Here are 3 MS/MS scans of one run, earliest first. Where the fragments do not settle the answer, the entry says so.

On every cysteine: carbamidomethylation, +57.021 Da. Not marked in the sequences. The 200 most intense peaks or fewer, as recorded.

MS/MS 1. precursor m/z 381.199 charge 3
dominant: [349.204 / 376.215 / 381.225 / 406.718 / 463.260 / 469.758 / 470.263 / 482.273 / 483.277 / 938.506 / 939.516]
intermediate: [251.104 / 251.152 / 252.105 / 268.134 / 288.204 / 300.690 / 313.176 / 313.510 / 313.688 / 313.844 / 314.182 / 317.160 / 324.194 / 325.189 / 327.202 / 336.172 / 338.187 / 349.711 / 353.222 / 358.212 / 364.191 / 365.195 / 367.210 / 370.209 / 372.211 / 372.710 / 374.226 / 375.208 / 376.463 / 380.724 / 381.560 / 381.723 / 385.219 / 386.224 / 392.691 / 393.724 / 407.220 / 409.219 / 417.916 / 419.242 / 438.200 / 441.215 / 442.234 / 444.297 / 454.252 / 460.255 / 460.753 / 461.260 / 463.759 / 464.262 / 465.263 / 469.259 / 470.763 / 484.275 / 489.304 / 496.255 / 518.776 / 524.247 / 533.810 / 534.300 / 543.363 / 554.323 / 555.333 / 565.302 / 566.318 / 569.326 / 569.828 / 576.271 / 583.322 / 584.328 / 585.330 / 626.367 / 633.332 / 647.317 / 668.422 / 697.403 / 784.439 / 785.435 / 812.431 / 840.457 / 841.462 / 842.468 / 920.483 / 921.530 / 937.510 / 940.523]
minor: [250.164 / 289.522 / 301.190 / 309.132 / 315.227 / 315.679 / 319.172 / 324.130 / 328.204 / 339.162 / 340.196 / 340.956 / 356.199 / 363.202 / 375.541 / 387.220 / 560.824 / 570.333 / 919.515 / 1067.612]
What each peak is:
489.304 → y4
626.367 → y5
313.688 → y5 2+
697.403 → y6
349.204 → y6 2+
812.431 → y7
406.718 → y7 2+
463.260 → y8 2+
358.212 → y3-H2O
340.196 → y6-H2O 2+
454.252 → y8-H2O 2+
518.776 → y9-H2O 2+
407.220 → y7 2+ isotope
463.759 → y8 2+ isotope
464.262 → y8 2+ 2nd isotope
Top hit: SELDAHLQTK (prob. 0.99)
Monoisotopic mass: 1140.5775 Da; Residues whose order the peaks leave open: S1-E2, L7-K10

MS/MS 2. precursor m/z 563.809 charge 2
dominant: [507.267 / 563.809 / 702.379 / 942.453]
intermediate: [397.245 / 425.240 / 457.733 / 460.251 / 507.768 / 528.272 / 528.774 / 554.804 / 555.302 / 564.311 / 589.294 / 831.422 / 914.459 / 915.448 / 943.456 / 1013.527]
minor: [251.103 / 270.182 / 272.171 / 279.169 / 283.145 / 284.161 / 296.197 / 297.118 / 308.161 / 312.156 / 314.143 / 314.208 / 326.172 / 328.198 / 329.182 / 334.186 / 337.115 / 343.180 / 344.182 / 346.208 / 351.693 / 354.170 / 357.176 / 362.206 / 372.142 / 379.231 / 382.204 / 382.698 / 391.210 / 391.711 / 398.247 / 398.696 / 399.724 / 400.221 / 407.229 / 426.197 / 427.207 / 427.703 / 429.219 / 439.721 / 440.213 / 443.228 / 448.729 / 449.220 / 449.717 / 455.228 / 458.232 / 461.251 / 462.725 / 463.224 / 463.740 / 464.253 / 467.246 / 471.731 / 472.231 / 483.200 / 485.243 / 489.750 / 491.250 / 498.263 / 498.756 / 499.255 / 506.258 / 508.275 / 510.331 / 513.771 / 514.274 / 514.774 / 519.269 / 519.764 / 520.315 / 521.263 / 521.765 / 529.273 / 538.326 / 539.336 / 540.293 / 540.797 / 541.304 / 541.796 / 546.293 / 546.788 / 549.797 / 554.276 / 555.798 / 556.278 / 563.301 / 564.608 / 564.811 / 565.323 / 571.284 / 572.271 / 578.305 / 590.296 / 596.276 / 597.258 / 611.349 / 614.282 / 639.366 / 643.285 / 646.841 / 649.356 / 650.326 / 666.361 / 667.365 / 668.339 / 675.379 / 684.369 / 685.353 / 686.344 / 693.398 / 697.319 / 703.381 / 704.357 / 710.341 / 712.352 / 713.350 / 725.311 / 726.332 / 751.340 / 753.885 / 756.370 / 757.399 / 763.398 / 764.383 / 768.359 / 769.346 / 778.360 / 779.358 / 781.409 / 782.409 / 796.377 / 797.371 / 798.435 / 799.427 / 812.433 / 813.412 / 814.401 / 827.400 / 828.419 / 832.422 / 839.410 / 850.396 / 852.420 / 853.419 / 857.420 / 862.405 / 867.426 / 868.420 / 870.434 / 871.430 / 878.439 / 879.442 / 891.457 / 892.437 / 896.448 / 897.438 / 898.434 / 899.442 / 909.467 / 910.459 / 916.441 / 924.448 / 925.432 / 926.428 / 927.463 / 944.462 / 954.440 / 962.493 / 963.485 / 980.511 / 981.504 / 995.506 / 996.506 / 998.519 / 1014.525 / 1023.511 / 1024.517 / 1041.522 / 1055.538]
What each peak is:
346.208 → y3
460.251 → y4
589.294 → y5
702.379 → y6
351.693 → y6 2+
831.422 → y7
914.459 → y8
457.733 → y8 2+
1013.527 → y9
507.267 → y9 2+
296.197 → b3
425.240 → b4
538.326 → b5
667.365 → b6
781.409 → b7
909.467 → b8
980.511 → b9
328.198 → y3-H2O
329.182 → y3-NH3
443.228 → y4-NH3
571.284 → y5-H2O
572.271 → y5-NH3
684.369 → y6-H2O
685.353 → y6-NH3
343.180 → y6-NH3 2+
813.412 → y7-H2O
814.401 → y7-NH3
896.448 → y8-H2O
897.438 → y8-NH3
448.729 → y8-H2O 2+
449.220 → y8-NH3 2+
996.506 → y9-NH3
498.263 → y9-H2O 2+
498.756 → y9-NH3 2+
407.229 → b4-H2O
520.315 → b5-H2O
649.356 → b6-H2O
763.398 → b7-H2O
764.383 → b7-NH3
891.457 → b8-H2O
892.437 → b8-NH3
962.493 → b9-H2O
963.485 → b9-NH3
397.245 → a4
510.331 → a5
554.804 → precursor-H2O 2+
563.809 → precursor 2+
308.161 → int T(-18.01)EL-H2O
312.156 → int VT(-18.01)E
314.143 → int NQA
326.172 → int T(-18.01)EL
357.176 → int LEN
398.247 → a4 isotope
458.232 → y8 2+ isotope
461.251 → y4 isotope
499.255 → y9-NH3 2+ isotope
507.768 → y9 2+ isotope
508.275 → y9 2+ 2nd isotope
555.302 → precursor-H2O 2+ isotope
555.798 → precursor-H2O 2+ 2nd isotope
564.311 → precursor 2+ isotope
564.811 → precursor 2+ 2nd isotope
590.296 → y5 isotope
703.381 → y6 isotope
782.409 → b7 isotope
832.422 → y7 isotope
1014.525 → y9 isotope
Top hit: LVT(-18.01)ELENQAK (prob. 0.75); or LVTE(-18.01)LENQAK (prob. 0.10)
Same sequence; the site is what is uncertain.

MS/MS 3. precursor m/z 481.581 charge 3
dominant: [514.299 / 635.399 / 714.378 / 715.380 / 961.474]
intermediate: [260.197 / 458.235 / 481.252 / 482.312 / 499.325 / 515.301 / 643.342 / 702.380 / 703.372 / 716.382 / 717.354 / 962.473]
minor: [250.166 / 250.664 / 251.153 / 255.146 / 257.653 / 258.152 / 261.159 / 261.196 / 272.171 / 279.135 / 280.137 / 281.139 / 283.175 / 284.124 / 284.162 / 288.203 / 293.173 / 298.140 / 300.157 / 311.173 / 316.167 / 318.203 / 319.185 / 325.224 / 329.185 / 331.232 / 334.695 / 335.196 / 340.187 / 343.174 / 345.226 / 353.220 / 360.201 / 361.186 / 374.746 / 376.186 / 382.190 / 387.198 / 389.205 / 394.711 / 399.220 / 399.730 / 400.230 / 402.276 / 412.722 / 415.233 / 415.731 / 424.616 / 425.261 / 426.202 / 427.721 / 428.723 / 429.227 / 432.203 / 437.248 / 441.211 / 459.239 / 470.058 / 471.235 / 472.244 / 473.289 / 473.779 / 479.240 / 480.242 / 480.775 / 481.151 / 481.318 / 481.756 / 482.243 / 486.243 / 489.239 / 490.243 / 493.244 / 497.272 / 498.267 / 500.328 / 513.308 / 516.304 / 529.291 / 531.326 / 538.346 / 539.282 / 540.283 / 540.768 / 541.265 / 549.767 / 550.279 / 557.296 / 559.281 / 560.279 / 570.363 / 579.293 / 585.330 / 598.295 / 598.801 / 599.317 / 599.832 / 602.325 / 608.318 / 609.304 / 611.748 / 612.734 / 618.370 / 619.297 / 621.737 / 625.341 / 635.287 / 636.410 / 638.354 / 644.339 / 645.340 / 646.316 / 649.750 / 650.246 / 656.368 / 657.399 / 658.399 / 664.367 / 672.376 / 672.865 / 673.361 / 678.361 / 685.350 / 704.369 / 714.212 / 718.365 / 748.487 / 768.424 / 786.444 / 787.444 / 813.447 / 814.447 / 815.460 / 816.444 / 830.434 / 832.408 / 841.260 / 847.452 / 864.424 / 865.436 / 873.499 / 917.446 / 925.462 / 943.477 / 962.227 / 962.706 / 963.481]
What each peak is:
361.186 → y3
458.235 → y4
559.281 → y5
646.316 → y6
717.354 → y7
864.424 → y8
961.474 → y9
549.767 → y10 2+
598.295 → y11 2+
343.174 → y3-H2O
441.211 → y4-NH3
943.477 → y9-H2O
540.768 → y10-H2O 2+
459.239 → y4 isotope
541.265 → y10-H2O 2+ isotope
560.279 → y5 isotope
598.801 → y11 2+ isotope
962.473 → y9 isotope
963.481 → y9 2nd isotope
Top hit: FVPHPFASTPGER isolated at M+1 (prob. 0.99)
Monoisotopic mass: 1440.7150 Da; Residues whose order the peaks leave open: F1-V2, G11-R13

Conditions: The analysed material came from Myxococcus xanthus DK 1622. Sample details: strain: DK1622 background; material: cells. Digestion of the proteins employed trypsin. These are HCD spectra acquired on Orbitrap Exploris 480.